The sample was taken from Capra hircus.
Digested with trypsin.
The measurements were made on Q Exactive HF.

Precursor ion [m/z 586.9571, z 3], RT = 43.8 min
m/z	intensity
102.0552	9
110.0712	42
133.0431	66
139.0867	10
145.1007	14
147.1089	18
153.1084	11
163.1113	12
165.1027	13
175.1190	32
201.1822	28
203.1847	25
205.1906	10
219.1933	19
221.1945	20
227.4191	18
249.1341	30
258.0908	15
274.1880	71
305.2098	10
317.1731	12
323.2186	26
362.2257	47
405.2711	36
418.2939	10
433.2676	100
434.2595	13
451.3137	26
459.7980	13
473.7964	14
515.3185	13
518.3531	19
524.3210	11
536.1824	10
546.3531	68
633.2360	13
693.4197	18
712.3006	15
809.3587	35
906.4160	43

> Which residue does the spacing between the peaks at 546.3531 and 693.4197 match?
The residue mass of phenylalanine (F) is 147.0684, which matches the gap of 147.0666.

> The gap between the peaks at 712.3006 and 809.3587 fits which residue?
Spacing 97.0581 -> proline (P), residue mass 97.0528.

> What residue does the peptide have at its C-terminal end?
Arginine, R.

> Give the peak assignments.
175.1190 y1 +R, 274.1880 y2 +V, 712.3006 y5 +C[Carbamidomethyl]YD, 809.3587 y6 +P, 906.4160 y7 +P, 433.2676 b2 +[iTRAQ8plex]-GA, 546.3531 b3 +I, 693.4197 b4 +F, 405.2711 a2, 518.3531 a3, 258.0908 internal C[Carbamidomethyl]P, 536.1824 internal PC[Carbamidomethyl]YD, 633.2360 internal PPC[Carbamidomethyl]YD, 133.0431 immonium C(cam), 305.2098 tag ion

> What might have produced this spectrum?
* [iTRAQ8plex]-GAIFC[Carbamidomethyl]PPC[Carbamidomethyl]YDVR - 0.99

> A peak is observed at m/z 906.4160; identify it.
The identity of the m/z 906.4160 peak is y7: the last 7 residues (PPCYDVR), charge 1+.